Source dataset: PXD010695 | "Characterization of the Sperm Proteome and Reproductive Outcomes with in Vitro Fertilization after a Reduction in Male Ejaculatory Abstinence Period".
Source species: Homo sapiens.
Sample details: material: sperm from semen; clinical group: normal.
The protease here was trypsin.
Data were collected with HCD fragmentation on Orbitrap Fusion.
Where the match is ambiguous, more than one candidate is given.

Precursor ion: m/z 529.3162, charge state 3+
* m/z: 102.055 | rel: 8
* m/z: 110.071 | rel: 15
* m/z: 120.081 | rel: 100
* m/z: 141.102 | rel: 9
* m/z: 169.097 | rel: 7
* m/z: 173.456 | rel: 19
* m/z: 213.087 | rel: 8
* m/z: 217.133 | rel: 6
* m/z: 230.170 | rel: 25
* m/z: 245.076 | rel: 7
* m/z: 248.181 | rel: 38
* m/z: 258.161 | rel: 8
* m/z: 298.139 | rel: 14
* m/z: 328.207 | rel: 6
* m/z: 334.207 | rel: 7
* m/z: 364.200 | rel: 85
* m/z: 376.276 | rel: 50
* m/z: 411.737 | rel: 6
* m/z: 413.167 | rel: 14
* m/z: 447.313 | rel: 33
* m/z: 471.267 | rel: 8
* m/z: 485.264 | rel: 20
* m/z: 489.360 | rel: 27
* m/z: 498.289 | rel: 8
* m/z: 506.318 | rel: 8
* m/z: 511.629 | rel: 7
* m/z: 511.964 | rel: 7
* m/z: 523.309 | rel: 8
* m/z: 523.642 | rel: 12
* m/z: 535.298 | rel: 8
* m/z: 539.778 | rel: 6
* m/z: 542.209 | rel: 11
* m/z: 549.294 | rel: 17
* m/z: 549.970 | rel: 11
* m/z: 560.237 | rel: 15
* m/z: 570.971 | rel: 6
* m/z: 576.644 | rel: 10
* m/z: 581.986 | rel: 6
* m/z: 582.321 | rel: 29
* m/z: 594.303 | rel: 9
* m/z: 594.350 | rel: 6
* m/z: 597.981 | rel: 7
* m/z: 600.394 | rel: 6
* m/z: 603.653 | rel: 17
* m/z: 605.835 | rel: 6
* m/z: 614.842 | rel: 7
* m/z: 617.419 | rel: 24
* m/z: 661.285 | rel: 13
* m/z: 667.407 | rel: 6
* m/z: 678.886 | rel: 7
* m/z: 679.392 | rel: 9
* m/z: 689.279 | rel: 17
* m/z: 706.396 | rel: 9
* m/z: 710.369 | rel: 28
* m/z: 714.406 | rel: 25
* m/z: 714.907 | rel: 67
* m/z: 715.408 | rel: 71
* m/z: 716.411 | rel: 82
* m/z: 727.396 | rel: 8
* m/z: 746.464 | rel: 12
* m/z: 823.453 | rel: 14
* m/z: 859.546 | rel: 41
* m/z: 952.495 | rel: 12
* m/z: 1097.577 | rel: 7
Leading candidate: [TMT6plex]-ERPDLEQLK[TMT6plex]
Confidence: very strong, 98%
Mods: a TMT 6/10/11-plex tag on the N-terminus and a TMT 6/10/11-plex tag on K9
Monoisotopic mass: 1584.9241 Da
Precursor error: +1.7 ppm
Bonds covered: 6 of 8
Order taken from the database: E1-R2, P3-D4
Fragment assignments:
mz,ion
102.055,Imm-E
230.170,intact tag
258.161,b2(2+)
364.200,b4(2+)
376.276,y1
411.737,b5-18(2+)
485.264,b6(2+)
489.360,y2
498.289,b2-17
523.309,precursor-18(3+)
523.642,precursor-17(3+)
549.294,b7(2+)
600.394,y3-17
605.835,b8(2+)
617.419,y3
710.369,b4-17
727.396,b4
746.464,y4
823.453,b5-17
859.546,y5
952.495,b6-17
1097.577,b7